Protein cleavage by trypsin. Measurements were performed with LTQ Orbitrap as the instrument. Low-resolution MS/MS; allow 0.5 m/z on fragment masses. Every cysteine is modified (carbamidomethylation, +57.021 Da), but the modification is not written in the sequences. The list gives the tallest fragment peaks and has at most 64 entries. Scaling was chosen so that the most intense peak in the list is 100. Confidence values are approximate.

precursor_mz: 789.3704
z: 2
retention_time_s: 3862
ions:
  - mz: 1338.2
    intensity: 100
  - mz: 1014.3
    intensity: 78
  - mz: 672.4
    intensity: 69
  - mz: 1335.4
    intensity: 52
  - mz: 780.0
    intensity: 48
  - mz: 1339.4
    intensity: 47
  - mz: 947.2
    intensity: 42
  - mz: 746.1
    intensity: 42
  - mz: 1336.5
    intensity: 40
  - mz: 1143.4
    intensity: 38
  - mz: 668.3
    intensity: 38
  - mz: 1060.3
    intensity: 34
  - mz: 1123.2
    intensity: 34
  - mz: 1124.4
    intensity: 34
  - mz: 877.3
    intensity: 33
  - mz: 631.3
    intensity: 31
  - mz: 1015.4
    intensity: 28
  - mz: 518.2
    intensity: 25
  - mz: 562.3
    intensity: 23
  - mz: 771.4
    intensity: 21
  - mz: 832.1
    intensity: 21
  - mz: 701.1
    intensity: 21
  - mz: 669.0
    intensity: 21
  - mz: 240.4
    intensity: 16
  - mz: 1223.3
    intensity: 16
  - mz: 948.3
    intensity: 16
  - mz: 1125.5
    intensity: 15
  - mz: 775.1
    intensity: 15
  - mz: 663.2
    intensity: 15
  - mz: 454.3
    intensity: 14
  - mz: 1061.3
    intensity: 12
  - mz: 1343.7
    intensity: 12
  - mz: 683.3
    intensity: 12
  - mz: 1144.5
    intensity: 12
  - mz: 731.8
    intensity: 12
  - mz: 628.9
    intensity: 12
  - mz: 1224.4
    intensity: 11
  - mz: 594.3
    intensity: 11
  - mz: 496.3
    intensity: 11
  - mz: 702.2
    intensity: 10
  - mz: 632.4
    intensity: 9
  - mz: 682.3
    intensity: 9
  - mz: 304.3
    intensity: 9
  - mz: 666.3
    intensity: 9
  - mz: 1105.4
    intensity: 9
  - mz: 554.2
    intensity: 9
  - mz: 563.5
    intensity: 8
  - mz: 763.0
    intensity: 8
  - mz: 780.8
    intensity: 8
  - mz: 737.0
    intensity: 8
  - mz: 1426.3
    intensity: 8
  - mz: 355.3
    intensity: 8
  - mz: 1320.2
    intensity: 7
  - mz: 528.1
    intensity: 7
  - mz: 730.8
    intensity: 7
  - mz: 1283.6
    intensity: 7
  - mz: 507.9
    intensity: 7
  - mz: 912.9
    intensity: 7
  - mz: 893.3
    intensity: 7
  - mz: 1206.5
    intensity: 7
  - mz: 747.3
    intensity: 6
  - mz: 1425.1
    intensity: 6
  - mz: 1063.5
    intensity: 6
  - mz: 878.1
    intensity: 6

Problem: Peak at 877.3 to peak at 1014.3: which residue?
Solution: The separation is 137.0, consistent with histidine (H) at residue mass 137.1.

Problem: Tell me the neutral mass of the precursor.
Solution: 1576.726 Da, the result of (m/z minus 1.00728) times 2.

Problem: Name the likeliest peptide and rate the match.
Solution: SFSLEHMDIYDSK(+6), 99%

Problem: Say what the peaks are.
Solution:
* 507.9 = y8 2+
* 518.2 = y4
* 628.9 = y10 2+
* 631.3 = y5
* 632.4 = y5 iso1
* 663.2 = y11-H2O 2+
* 672.4 = y11 2+
* 701.1 = b6
* 702.2 = b6 iso1
* 746.1 = y6
* 747.3 = y6 iso1
* 780.0 = parent-H2O 2+
* 832.1 = b7
* 877.3 = y7
* 947.2 = b8
* 948.3 = b8 iso1
* 1014.3 = y8
* 1015.4 = y8 iso1
* 1060.3 = b9
* 1061.3 = b9 iso1
* 1143.4 = y9
* 1144.5 = y9 iso1
* 1223.3 = b10
* 1224.4 = b10 iso1
* 1320.2 = b11-H2O
* 1338.2 = b11
* 1339.4 = b11 iso1